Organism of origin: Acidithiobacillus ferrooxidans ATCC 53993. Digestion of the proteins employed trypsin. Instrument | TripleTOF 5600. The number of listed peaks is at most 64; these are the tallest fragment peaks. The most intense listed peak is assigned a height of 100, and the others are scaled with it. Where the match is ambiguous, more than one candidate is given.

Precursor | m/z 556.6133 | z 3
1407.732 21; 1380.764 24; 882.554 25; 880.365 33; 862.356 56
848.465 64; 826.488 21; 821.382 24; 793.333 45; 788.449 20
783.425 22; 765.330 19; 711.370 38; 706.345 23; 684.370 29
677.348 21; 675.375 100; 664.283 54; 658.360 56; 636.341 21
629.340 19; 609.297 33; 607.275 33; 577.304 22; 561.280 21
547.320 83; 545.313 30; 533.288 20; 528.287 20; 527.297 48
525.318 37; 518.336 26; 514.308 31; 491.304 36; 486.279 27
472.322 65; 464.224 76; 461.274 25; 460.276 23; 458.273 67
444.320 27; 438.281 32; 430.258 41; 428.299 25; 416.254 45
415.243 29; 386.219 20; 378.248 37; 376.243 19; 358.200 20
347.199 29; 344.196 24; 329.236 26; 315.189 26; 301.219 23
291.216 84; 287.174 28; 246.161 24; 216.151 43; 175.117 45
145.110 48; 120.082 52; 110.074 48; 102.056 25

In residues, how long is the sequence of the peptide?
14 residues in total.

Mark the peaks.
ion	m/z
immonium E	102.056
intact tag	145.110
y(1)	175.117
y(2)	246.161
b(2)	329.236
y(3)	347.199
y(7)-NH3^2	386.219
b(3)	458.273
y(5)	547.320
b(4)	607.275
y(6)-NH3	658.360
b(5)	664.283
y(6)	675.375
y(7)	788.449
b(6)	793.333
b(7)-H2O	862.356
b(7)	880.365

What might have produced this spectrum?
[iTRAQ4plex]-ALEC[Methylthio]GESIQSLTAR
How sure: 0.99
Close rivals: none close

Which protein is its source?
Cysteine--tRNA ligase (cysS, A0A2W1JZP0), residues 83 to 96.

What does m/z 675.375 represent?
The peak at m/z 675.375 is assigned to y(6), which represents the last 6 residues (QSLTAR), charge 1+.

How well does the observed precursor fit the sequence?
Theory gives m/z 556.6120; the error is then +2.4 ppm.

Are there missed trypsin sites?
Missed cleavages: none.